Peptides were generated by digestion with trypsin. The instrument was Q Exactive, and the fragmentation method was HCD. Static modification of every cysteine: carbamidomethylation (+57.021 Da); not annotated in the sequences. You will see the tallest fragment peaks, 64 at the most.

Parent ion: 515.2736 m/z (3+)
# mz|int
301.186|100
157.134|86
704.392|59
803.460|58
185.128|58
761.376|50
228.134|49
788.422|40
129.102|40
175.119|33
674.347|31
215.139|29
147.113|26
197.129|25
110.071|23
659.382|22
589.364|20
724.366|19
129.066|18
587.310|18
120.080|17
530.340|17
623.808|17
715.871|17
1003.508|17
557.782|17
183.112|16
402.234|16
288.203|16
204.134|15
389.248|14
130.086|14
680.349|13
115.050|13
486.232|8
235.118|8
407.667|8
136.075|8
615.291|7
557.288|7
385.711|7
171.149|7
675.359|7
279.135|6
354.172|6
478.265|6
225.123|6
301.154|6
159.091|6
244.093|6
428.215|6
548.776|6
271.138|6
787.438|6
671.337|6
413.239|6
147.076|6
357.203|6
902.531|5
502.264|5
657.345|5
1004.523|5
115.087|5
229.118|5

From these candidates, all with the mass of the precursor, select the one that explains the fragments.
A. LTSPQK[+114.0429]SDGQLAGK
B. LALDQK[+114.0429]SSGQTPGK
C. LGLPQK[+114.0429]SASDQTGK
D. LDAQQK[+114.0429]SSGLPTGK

The peptide is LALDQK[+114.0429]SSGQTPGK (B). Matched ions (b and y): 4 for A, 14 for B, 3 for C and 7 for D.

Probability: 99%
Peaks accounted for: y1-H2O 129.10 | y1-NH3 130.09 | y1 147.11 | a2 157.13 | b2 185.13 | y2 204.13 | internal-LD 229.12 | internal-DQ 244.09 | y3 301.19 | y4 402.23 | b4 413.24 | internal-ALDQ 428.22 | internal-DQK[+114.0429] 486.23 | y9²⁺ 502.26 | y10-H2O²⁺ 557.29 | y10-NH3²⁺ 557.78 | y6 587.31 | y11-NH3²⁺ 615.29 | y11²⁺ 623.81 | y12-H2O²⁺ 671.34 | y7 674.35 | y12²⁺ 680.35 | y13²⁺ 715.87 | y8 761.38 | y9 1003.51